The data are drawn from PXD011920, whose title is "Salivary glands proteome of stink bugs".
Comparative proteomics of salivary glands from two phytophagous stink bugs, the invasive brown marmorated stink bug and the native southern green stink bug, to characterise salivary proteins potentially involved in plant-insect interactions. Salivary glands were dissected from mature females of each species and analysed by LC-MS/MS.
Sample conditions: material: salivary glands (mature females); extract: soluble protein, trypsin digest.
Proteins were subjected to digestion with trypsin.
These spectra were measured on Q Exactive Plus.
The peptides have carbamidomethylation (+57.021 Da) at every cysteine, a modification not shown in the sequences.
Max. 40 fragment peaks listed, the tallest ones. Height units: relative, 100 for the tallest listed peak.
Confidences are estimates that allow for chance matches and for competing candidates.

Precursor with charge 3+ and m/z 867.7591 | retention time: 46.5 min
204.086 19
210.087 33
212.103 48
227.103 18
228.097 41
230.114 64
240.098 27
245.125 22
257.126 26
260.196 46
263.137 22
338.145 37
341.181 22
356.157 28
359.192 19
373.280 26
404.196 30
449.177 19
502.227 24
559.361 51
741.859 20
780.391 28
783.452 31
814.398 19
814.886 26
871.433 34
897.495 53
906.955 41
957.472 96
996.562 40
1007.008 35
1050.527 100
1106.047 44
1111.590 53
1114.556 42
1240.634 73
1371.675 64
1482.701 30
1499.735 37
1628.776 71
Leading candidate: GSTQQSVTAIEQMEDVNSHWIIK (99%)
PTMs: none; Formula: C111H177N31O39S; Monoisotopic mass: 2600.2541 Da; Precursor error: +0.5 ppm; Explained intensity: 81%; Bonds covered: 17 of 22; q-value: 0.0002; Precursor neutral mass: 2600.255 Da; Order not shown by the fragments: G1-Q4, S18-H19, I22-K23
Peak annotations: y2 (260.196), y3 (373.280), y4 (559.361), y6 (783.452), y7 (897.495), y8 (996.562), y9 (1111.590), y10 (1240.634), y11 (1371.675), y12 (1499.735), y13 (1628.776), y13^2 (814.886), y14^2 (871.433), y15^2 (906.955), y16^2 (957.472), y17^2 (1007.008), y18^2 (1050.527), y19^2 (1114.556), b5 (502.227), y12-NH3 (1482.701), y12-NH3^2 (741.859), y19-NH3^2 (1106.047), b3-H2O (228.097), b4-H2O (356.157), internal TQ-H2O (212.103), internal TQ (230.114), internal QQ (257.126), internal SVTA (359.192)